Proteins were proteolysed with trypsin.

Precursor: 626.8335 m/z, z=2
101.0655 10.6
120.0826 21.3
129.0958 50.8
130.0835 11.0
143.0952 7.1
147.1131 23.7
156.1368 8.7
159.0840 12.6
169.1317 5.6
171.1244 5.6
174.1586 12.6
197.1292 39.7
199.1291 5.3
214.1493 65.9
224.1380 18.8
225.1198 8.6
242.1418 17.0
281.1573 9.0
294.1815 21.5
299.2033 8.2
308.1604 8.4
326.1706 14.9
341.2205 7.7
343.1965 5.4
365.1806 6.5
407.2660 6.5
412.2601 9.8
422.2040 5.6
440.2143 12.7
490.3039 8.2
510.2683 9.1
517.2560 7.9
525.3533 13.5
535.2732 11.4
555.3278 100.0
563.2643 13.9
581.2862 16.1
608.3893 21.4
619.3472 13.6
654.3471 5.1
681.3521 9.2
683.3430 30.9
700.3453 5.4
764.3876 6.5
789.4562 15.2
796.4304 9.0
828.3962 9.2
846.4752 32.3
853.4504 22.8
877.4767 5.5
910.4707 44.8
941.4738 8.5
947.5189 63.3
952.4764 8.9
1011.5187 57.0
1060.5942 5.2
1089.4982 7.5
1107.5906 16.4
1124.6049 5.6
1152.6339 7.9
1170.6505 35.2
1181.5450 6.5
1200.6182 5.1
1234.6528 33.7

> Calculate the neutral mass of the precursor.
1251.652 Da = 2 × (m/z − 1.00728).

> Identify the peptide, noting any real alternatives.
QLTGGIEM[Oxidation]LFK, 99%

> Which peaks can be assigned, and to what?
147.1131 is y1, 294.1815 is y2, 407.2660 is y3, 683.3430 is y5, 796.4304 is y6, 853.4504 is y7, 910.4707 is y8, 1011.5187 is y9, 1124.6049 is y10, 343.1965 is b3, 490.3039 is y4-CH4SO, 619.3472 is y5-CH4SO, 789.4562 is y7-CH4SO, 846.4752 is y8-CH4SO, 947.5189 is y9-CH4SO, 224.1380 is b2-H2O, 326.1706 is b3-NH3, 440.2143 is b5-NH3, 681.3521 is b7-H2O, 828.3962 is b8-H2O, 941.4738 is b9-H2O, 120.0826 is imm. F

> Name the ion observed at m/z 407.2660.
m/z: 407.2660 | Ion: y3 | Description: the last 3 residues (LFK), charge 1+